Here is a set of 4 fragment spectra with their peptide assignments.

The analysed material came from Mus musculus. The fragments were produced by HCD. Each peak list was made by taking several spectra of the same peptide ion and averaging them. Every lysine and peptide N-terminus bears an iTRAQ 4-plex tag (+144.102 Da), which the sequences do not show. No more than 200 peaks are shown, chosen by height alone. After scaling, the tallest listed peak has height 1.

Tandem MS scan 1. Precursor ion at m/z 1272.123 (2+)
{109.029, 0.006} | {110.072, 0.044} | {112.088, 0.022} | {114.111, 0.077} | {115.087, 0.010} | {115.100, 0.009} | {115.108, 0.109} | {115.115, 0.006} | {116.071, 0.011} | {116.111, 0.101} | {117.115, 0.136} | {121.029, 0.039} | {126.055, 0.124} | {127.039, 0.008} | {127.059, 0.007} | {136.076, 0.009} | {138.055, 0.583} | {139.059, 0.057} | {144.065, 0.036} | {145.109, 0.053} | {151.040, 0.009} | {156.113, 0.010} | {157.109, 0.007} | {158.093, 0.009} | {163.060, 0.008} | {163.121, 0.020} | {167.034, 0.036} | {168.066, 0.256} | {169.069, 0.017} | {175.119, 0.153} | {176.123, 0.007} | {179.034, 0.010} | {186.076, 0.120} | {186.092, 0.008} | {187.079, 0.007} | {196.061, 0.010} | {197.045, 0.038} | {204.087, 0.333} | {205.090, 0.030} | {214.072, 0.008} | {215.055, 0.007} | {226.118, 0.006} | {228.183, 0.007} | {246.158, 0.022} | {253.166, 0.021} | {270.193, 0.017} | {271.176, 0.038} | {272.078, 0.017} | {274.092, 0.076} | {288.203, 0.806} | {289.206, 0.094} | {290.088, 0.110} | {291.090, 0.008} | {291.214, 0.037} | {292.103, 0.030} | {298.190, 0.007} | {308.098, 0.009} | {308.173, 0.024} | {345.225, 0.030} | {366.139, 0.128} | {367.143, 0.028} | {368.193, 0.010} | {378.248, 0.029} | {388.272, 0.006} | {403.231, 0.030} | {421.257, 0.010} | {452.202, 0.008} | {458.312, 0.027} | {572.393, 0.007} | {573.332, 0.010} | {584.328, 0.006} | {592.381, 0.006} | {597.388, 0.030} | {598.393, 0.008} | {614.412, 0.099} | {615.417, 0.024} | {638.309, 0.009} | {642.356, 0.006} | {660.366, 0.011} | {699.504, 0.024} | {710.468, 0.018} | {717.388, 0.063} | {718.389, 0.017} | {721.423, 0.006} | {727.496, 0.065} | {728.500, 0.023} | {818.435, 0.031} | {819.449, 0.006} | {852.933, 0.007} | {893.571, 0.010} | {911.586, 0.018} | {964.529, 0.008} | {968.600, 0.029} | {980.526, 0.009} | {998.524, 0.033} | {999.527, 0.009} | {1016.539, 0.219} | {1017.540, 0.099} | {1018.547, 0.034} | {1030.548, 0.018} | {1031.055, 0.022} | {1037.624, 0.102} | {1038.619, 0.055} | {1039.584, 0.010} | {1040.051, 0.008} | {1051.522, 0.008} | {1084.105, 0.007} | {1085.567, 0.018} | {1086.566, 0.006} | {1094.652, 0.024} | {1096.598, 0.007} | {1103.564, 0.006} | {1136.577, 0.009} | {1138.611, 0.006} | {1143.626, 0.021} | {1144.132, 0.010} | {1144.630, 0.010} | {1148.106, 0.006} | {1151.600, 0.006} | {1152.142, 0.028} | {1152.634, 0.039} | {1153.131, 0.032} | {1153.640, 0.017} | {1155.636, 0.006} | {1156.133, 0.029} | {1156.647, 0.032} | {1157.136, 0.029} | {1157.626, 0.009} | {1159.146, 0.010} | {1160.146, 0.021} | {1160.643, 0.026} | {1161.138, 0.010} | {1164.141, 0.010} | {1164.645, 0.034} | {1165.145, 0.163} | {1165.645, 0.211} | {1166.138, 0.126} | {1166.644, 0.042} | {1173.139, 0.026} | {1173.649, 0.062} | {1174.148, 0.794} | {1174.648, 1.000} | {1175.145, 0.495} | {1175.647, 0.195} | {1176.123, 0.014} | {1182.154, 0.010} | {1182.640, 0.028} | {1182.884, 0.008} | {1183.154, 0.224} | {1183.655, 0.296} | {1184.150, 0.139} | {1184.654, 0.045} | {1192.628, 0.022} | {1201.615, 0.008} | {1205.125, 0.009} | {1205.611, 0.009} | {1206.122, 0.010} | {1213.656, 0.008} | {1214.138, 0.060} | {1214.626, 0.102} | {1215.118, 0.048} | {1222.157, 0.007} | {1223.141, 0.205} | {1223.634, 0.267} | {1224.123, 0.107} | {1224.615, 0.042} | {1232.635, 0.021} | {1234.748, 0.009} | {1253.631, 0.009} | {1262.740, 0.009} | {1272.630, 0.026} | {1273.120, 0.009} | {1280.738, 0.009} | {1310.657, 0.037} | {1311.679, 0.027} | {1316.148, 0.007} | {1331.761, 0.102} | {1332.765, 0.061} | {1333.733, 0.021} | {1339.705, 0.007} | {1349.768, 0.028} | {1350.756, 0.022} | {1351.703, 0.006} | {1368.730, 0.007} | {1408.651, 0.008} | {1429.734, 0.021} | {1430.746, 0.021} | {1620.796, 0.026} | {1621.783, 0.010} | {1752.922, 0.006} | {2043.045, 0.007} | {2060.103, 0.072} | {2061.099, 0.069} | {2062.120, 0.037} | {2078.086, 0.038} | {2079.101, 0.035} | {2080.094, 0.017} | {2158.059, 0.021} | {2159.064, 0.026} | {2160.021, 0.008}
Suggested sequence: TVIRLPSGS[+79.9663]GPAS[+79.9663]PTTGSAVDIR
Match probability: 0.95
Chemical formula: C99[13C]3H177N30[15N]O40P2
Calculated mass: 2542.2315 Da
Matched peaks:
112.088: Imm-R-NH3
114.111: tag reporter
115.108: tag reporter
115.115: tag reporter
116.111: tag reporter
117.115: tag reporter
145.109: tag ion
157.109: y1-H2O
158.093: y1-NH3
175.119: y1
176.123: y1 isotope
226.118: int. GPA
246.158: b1
270.193: y2-H2O
271.176: y2-NH3
288.203: y2
289.206: y2 isotope
345.225: b2
403.231: y3
458.312: b3
573.332: y5
597.388: b4-NH3
598.393: b4-NH3 isotope
614.412: b4
615.417: b4 isotope
642.356: y6-H2O
660.366: y6
699.504: a5
710.468: b5-NH3
717.388: y7
718.389: y7 isotope
727.496: b5
728.500: b5 isotope
818.435: y8
819.449: y8 isotope
893.571: b7-H2O
911.586: b7
968.600: b8
998.524: y10-H2O
999.527: y10-H2O isotope
1016.539: y10
1017.540: y10 isotope
1018.547: y10 2nd isotope
1037.624: b9-H3PO4
1038.619: b9-H3PO4 isotope
1085.567: y11-H3PO4
1086.566: y11-H3PO4 isotope
1094.652: b10-H3PO4
1192.628: b10
1223.141: precursor-H3PO4 2+
1223.634: precursor-H3PO4 2+ isotope
1224.123: precursor-H3PO4 2+ 2nd isotope
1224.615: precursor-H3PO4 2+ 3rd isotope
1253.631: y13-H3PO4
1262.740: b12-H3PO4
1310.657: y14-H3PO4
1311.679: y14-H3PO4 isotope
1408.651: y14
1429.734: b13-H3PO4
1430.746: b13-H3PO4 isotope
2043.045: b20-H3PO4
2158.059: b21-H3PO4
2159.064: b21-H3PO4 isotope

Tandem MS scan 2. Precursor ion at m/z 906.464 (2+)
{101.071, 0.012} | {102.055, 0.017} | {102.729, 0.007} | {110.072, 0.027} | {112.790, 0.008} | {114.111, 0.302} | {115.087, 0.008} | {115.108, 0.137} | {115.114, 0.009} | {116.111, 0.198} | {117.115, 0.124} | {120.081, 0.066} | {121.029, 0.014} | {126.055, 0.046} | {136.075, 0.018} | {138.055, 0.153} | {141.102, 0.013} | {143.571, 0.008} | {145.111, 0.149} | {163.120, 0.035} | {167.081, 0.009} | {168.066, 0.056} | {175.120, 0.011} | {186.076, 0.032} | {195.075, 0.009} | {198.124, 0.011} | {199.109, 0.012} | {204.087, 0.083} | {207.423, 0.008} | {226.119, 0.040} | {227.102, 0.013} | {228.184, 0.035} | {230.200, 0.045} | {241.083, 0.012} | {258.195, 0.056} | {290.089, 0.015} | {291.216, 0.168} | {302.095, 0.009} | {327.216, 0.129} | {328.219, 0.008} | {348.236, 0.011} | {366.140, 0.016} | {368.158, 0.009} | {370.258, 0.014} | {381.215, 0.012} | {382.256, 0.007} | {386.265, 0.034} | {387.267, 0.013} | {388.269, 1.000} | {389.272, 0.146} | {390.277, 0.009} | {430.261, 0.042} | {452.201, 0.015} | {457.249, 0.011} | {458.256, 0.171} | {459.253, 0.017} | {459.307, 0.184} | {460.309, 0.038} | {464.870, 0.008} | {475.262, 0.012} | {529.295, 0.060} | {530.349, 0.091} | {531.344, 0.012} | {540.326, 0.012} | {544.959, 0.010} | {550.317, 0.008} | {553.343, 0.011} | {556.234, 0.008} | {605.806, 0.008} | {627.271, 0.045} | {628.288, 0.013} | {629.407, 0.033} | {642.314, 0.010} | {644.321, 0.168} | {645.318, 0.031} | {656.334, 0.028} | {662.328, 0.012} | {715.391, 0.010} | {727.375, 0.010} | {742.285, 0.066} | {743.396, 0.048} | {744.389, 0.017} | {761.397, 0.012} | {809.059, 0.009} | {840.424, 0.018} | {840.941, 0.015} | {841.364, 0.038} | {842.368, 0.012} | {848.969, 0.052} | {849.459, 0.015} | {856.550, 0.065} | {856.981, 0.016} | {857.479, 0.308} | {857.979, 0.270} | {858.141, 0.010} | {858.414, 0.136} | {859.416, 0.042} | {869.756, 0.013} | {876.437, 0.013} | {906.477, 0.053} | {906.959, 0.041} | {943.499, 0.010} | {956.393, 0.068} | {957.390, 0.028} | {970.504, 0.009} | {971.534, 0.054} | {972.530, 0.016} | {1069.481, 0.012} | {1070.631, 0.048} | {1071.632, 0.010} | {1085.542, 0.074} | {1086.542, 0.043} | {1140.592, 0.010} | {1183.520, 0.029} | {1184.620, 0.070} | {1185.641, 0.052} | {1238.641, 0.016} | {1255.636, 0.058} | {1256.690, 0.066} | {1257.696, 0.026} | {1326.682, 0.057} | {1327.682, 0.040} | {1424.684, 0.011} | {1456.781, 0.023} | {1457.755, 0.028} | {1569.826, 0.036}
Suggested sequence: IS[+79.9663]MADVDLNVAAPK
Match probability: 0.99
Chemical formula: C70[13C]6H131N18[15N]2O26PS
Calculated mass: 1810.9144 Da
Matched peaks:
114.111: tag reporter
115.108: tag reporter
115.114: tag reporter
116.111: tag reporter
117.115: tag reporter
145.111: tag ion
230.200: a1
258.195: b1
291.216: y1
327.216: b2-H3PO4
328.219: b2-H3PO4 isotope
370.258: y2-H2O
388.269: y2
389.272: y2 isotope
390.277: y2 2nd isotope
458.256: b3-H3PO4
459.253: b3-H3PO4 isotope
459.307: y3
460.309: y3 isotope
529.295: b4-H3PO4
530.349: y4
531.344: y4 isotope
556.234: b3
627.271: b4
629.407: y5
644.321: b5-H3PO4
645.318: b5-H3PO4 isotope
742.285: b5
743.396: b6-H3PO4
744.389: b6-H3PO4 isotope
841.364: b6
842.368: b6 isotope
856.550: y7
857.479: precursor-H3PO4 2+
857.979: precursor-H3PO4 2+ isotope
858.414: b7-H3PO4
859.416: b7-H3PO4 isotope
906.477: precursor 2+
956.393: b7
957.390: b7 isotope
1069.481: b8
1070.631: y9
1071.632: y9 isotope
1085.542: b9-H3PO4
1086.542: b9-H3PO4 isotope
1183.520: b9
1184.620: b10-H3PO4
1185.641: y10
1255.636: b11-H3PO4
1256.690: y11
1257.696: y11 isotope
1326.682: b12-H3PO4
1327.682: b12-H3PO4 isotope
1424.684: b12
1456.781: y13-H3PO4

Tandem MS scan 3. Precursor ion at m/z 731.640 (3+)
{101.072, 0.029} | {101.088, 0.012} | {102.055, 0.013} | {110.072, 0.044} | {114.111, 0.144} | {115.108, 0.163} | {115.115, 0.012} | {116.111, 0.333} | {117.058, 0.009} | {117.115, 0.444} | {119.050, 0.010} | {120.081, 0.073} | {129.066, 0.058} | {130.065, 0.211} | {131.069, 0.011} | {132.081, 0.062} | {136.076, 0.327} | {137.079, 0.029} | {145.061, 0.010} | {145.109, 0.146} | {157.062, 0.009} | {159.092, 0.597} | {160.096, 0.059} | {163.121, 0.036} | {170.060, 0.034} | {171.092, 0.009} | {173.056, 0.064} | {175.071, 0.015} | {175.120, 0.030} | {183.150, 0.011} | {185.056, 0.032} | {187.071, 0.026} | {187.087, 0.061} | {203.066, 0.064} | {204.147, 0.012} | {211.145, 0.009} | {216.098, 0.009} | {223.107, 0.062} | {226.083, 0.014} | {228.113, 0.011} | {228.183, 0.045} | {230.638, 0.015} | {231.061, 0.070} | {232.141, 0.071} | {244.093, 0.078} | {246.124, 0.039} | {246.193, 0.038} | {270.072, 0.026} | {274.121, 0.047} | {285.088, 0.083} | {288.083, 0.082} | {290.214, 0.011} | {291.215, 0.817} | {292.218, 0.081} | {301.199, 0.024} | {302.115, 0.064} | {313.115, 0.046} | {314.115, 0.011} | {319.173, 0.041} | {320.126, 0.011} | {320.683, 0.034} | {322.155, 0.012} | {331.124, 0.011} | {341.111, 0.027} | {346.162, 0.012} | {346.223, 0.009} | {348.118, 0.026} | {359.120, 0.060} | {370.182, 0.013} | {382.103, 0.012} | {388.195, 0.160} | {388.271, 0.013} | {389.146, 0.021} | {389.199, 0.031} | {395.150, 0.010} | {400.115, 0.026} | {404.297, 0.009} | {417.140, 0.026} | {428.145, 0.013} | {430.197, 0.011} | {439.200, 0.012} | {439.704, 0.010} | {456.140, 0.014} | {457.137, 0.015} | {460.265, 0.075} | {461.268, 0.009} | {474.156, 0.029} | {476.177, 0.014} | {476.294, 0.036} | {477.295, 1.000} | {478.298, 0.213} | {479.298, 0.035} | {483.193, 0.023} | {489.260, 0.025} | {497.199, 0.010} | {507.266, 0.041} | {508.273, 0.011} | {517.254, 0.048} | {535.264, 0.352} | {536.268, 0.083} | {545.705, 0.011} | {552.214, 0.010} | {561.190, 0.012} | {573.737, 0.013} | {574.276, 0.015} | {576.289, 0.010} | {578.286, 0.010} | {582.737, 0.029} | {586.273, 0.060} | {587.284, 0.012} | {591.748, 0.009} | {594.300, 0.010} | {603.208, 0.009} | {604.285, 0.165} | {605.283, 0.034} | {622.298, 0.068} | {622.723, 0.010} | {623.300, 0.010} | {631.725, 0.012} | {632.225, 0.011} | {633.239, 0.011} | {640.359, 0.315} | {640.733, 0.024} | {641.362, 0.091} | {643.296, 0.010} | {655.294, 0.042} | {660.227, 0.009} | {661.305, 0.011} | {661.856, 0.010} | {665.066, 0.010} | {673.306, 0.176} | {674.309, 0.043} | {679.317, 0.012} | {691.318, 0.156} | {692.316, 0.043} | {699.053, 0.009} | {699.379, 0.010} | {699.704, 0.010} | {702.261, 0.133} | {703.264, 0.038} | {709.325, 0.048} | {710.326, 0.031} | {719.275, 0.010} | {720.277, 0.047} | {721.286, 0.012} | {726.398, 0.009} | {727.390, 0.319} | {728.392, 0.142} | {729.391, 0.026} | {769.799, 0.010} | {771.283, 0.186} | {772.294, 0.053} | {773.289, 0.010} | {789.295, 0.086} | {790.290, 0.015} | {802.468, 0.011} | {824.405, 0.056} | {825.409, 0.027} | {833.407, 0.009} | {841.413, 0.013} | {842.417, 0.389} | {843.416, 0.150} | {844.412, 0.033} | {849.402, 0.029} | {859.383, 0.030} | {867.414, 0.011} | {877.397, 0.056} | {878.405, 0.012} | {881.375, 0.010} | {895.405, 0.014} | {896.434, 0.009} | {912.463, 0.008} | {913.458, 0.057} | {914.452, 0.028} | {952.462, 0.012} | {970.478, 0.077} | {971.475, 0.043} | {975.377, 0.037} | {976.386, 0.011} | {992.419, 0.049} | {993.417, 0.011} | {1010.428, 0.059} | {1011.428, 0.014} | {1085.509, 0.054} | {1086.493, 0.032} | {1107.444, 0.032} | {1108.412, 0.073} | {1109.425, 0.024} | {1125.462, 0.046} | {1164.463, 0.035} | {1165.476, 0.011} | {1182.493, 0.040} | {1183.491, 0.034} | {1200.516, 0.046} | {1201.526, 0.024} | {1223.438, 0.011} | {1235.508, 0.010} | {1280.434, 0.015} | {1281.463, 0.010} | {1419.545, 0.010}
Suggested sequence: SSS[+79.9663]FSSWDDGADSYWK
Match probability: 0.95
Chemical formula: C89[13C]6H130N21[15N]2O35P
Calculated mass: 2191.8979 Da
Protein's organism: Mus musculus
Matched peaks:
101.072: int. GA-CO
114.111: tag reporter
115.108: tag reporter
115.115: tag reporter
116.111: tag reporter
117.115: tag reporter
120.081: Imm-F
129.066: int. GA
136.076: Imm-Y
137.079: Imm-Y isotope
145.061: int. DG-CO
145.109: tag ion
157.062: int. SS-H2O
159.092: Imm-W
160.096: Imm-W isotope
173.056: int. DG
175.071: int. SS
185.056: int. DS-H2O
187.071: int. AD
203.066: int. DS
204.147: a1
230.638: y2-NH3 2+
231.061: int. DD
232.141: b1
244.093: int. DGA
246.124: int. SW-CO
274.121: int. SW
288.083: int. DDG
291.215: y1
292.218: y1 isotope
302.115: int. WD
319.173: b2
320.683: y3 2+
331.124: int. GADS
359.120: int. DDGA
388.195: b3-H3PO4
389.146: int. SWD
389.199: b3-H3PO4 isotope
417.140: int. WDD
460.265: y2-NH3
461.268: y2-NH3 isotope
474.156: int. WDDG
476.177: int. SSWD
477.295: y2
478.298: y2 isotope
479.298: y2 2nd isotope
535.264: b4-H3PO4
536.268: b4-H3PO4 isotope
552.214: int. DSYW
622.298: b5-H3PO4
623.300: b5-H3PO4 isotope
633.239: b4
640.359: y3
641.362: y3 isotope
702.261: b5-H2O
703.264: b5-H2O isotope
709.325: b6-H3PO4
710.326: b6-H3PO4 isotope
720.277: b5
721.286: b5 isotope
727.390: y4
728.392: y4 isotope
729.391: y4 2nd isotope
789.295: b6-H2O
790.290: b6-H2O isotope
824.405: y5-H2O
825.409: y5-H2O isotope
842.417: y5
843.416: y5 isotope
844.412: y5 2nd isotope
895.405: b7-H3PO4
896.434: y6-NH3
913.458: y6
914.452: y6 isotope
952.462: y7-H2O
970.478: y7
971.475: y7 isotope
975.377: b7-H2O
976.386: b7-H2O isotope
1010.428: b8-H3PO4
1011.428: b8-H3PO4 isotope
1085.509: y8
1108.412: b8
1109.425: b8 isotope
1125.462: b9-H3PO4
1182.493: b10-H3PO4
1183.491: b10-H3PO4 isotope
1223.438: b9

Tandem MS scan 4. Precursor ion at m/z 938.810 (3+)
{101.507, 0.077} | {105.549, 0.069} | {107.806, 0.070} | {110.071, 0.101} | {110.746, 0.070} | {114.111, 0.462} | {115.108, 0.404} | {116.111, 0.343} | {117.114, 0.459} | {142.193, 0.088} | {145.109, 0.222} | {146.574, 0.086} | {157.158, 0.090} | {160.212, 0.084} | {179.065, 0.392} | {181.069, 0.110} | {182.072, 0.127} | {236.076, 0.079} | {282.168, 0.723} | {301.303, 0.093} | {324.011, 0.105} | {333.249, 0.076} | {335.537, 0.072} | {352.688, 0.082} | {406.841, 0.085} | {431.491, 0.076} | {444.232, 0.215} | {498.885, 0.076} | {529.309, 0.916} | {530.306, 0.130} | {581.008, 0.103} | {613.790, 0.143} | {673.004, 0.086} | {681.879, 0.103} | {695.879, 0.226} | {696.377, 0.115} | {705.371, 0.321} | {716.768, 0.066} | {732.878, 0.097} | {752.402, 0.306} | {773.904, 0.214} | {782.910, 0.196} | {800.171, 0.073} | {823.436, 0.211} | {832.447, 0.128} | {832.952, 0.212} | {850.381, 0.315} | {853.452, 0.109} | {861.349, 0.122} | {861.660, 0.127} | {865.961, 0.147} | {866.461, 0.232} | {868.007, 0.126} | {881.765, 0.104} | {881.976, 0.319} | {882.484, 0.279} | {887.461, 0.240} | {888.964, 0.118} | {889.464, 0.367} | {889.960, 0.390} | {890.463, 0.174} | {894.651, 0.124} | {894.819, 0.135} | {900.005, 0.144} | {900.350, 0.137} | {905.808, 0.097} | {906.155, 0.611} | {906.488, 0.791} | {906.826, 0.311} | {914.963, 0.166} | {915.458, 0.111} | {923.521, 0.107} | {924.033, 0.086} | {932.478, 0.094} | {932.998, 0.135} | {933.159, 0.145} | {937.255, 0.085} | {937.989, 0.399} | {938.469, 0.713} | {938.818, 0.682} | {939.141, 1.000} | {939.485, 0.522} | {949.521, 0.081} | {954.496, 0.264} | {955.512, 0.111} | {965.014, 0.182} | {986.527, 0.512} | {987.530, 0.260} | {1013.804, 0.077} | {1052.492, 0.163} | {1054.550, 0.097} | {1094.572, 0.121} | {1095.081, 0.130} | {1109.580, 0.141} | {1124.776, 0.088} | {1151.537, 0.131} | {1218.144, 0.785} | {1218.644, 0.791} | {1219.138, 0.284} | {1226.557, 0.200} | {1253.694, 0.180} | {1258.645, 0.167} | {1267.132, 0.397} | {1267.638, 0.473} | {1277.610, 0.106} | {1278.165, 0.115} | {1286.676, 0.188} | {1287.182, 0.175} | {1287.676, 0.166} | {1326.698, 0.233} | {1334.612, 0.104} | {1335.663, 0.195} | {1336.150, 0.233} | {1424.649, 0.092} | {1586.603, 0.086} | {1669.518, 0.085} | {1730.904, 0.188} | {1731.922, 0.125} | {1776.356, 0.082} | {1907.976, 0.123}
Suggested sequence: HPVGSHQVPGLHSSVVTTPGS[+79.9663]PSLGR
Match probability: 0.90
Chemical formula: C116[13C]3H193N37[15N]O39P
Calculated mass: 2813.4096 Da
Protein's organism: Mus musculus
Matched peaks:
110.071: Imm-H
114.111: tag reporter
115.108: tag reporter
116.111: tag reporter
117.114: tag reporter
145.109: tag ion
282.168: b1
444.232: b7 2+
529.309: y5
530.306: y5 isotope
695.879: b12 2+
696.377: b12 2+ isotope
752.402: y8-H3PO4
773.904: b14-H2O 2+
782.910: b14 2+
823.436: b15-H2O 2+
832.447: b15 2+
832.952: b15 2+ isotope
850.381: y8
853.452: y9-H3PO4
865.961: y18-H3PO4 2+
866.461: y18-H3PO4 2+ isotope
881.976: b16 2+
882.484: b16 2+ isotope
887.461: b7
906.155: precursor-H3PO4 3+
906.488: precursor-H3PO4 3+ isotope
906.826: precursor-H3PO4 3+ 2nd isotope
914.963: y18 2+
915.458: y18 2+ isotope
938.818: precursor 3+
939.141: precursor 3+ isotope
939.485: precursor 3+ 2nd isotope
954.496: y10-H3PO4
955.512: y10-H3PO4 isotope
986.527: b8
987.530: b8 isotope
1052.492: y10
1094.572: b21-H3PO4 2+
1095.081: b21-H3PO4 2+ isotope
1151.537: y11
1218.144: y25-H3PO4 2+
1218.644: y25-H3PO4 2+ isotope
1219.138: y25-H3PO4 2+ 2nd isotope
1253.694: b11
1267.132: y25 2+
1267.638: y25 2+ isotope
1326.698: y14-H3PO4
1730.904: y18-H3PO4
1731.922: y18-H3PO4 isotope